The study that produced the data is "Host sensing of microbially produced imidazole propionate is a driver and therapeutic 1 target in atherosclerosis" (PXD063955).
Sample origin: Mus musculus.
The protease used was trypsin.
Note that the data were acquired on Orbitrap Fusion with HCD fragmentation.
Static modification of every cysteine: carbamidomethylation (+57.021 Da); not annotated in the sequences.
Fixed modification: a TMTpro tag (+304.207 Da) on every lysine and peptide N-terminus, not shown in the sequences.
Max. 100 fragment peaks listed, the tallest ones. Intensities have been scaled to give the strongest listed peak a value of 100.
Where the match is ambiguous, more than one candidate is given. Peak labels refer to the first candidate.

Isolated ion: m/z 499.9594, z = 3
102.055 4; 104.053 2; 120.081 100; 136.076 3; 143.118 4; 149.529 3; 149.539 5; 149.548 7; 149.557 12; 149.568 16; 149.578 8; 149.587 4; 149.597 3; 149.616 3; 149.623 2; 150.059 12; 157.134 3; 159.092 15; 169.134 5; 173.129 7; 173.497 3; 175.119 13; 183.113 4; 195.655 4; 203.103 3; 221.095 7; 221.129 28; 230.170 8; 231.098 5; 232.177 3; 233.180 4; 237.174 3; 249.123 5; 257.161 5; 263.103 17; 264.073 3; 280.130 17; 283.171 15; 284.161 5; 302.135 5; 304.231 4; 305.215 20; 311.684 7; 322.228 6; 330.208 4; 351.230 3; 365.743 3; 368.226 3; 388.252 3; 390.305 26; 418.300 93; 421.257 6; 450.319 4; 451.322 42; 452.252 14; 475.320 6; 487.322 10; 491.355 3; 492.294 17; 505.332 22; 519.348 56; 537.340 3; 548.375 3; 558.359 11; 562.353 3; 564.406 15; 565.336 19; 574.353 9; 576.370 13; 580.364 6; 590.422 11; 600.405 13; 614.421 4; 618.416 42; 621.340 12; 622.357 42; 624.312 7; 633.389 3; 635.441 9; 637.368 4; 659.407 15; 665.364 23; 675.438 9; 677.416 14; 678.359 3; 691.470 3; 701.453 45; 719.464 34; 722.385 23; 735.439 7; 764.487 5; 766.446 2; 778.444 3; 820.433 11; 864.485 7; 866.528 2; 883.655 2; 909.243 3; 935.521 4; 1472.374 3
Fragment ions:
| m/z | ion |
|---|---|
| 175.12 | y1 |
| 421.26 | y3 |
| 492.29 | y4 |
| 621.34 | y5 |
| 722.39 | y6 |
| 418.30 | b1 |
| 505.33 | b2 |
| 576.37 | b3 |
| 677.42 | b4 |
| 257.16 | y2-NH3 |
| 487.32 | b2-H2O |
| 558.36 | b3-H2O |
| 659.41 | b4-H2O |
| 390.31 | a1 |
| 548.38 | a3 |
| 302.14 | internal-TEA |
| 102.06 | E immonium |
| 120.08 | F immonium |
| 305.22 | cleaved tag |
Peptide call: LSATVTEAFVR, 99%
Mods: only the fixed ones
Molecular formula: C61[13C]7H113N15[15N]2O20
Theoretical neutral mass: 1496.8523 Da
Mass error: +2.7 ppm
Explained intensity: 35%
Protein match: Valine--tRNA ligase (Vars1, Q9Z1Q9)
Protein positions: 450-460
Organism: Mus musculus
Precursor neutral mass: 1496.856 Da